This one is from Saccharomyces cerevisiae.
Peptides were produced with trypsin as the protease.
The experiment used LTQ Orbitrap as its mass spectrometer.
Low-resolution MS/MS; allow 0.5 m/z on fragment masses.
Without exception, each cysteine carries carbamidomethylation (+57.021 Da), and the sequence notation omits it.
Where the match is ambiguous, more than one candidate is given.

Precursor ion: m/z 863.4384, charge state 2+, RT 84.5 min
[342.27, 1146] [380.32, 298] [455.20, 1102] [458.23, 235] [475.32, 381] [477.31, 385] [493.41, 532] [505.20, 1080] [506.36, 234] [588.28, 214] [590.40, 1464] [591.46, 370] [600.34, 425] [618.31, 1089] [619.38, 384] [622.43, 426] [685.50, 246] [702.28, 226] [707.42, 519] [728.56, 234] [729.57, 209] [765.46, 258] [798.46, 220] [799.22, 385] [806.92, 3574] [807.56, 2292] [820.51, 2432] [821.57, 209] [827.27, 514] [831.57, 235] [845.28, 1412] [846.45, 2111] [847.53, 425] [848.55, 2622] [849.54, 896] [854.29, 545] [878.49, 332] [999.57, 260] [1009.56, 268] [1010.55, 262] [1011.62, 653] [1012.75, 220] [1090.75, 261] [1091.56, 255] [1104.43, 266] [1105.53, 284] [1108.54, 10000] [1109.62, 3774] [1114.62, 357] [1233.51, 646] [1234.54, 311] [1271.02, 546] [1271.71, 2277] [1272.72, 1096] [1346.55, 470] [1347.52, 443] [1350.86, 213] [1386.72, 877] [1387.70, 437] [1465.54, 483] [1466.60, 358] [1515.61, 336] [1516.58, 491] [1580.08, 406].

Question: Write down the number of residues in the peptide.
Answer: Its length is 14 residues.

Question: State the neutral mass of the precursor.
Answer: Subtract 1.00728 from the m/z and multiply the result by 2: 1724.862 Da.

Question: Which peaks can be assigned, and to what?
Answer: 1108.54 is y9; 1109.62 is y9 iso1; 806.92 is y13^2+; 848.55 is y7; 1271.71 is y10; 590.40 is a5; 455.20 is b4; 1272.72 is y10 iso1; 618.31 is b5; 849.54 is y7 iso1; 1386.72 is y11; 1011.62 is y8; 1233.51 is b10; 493.41 is y4; 1346.55 is b11; 1347.52 is b11 iso1; 1387.70 is y11 iso1; 622.43 is y5; 600.34 is b5-18; 619.38 is b5 iso1; 475.32 is y4-18; 878.49 is b7; 1234.54 is b10 iso1; 380.32 is y3; 1104.43 is b9; 831.57 is y7-17; 1012.75 is y8 iso1

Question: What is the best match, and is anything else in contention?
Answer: IPEDYPYPEEILNK[Label:13C(6)] - confident

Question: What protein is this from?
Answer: Probable kynurenine--oxoglutarate transaminase BNA3 (BNA3, P47039), residues 369 to 382.

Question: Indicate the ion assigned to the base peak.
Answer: The ion observed at m/z 1108.54 is y9. It represents the last 9 residues (PYPEEILNK), charge 1+.

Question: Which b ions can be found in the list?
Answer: b4, b5, b7, b9, b10 and b11.

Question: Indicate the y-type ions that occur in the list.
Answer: y3, y4, y5, y7, y8, y9, y10, y11 and y13.